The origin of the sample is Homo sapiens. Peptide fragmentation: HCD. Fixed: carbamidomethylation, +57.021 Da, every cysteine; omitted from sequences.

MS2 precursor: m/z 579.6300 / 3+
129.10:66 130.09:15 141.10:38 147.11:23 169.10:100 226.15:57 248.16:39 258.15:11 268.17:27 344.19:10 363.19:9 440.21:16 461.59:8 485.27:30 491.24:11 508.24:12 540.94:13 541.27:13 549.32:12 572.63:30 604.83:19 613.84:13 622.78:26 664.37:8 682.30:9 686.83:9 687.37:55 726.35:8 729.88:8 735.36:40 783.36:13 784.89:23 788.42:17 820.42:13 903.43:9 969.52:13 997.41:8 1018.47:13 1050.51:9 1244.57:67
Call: PAVPKPEDDTPVQDTK
Chance of being right: 99%
Mods: none; Formula: C75H121N19O28; Calculated mass: 1735.8628 Da; Error: +3.1 ppm; Intensity explained: 77%; Bond coverage: 13 of 15; Source protein: CapZ-interacting protein (RCSD1, Q6JBY9); Residues: 400-415; Organism: Homo sapiens; Observed mass: 1735.868 Da
Annotated peaks: [(129.10, "y1-H2O"), (130.09, "y1-NH3"), (141.10, "a2"), (147.11, "y1"), (169.10, "b2"), (226.15, "int(PK)"), (248.16, "y2"), (268.17, "b3"), (344.19, "y6++"), (363.19, "y3"), (440.21, "int(PVQD)"), (491.24, "y4"), (622.78, "y11++"), (682.30, "int(PKPEDD)"), (686.83, "y12++"), (687.37, "y6"), (726.35, "y13-H2O++"), (735.36, "y13++"), (784.89, "y14++"), (788.42, "y7"), (820.42, "y15++"), (903.43, "y8"), (1018.47, "y9"), (1050.51, "b10"), (1244.57, "y11")]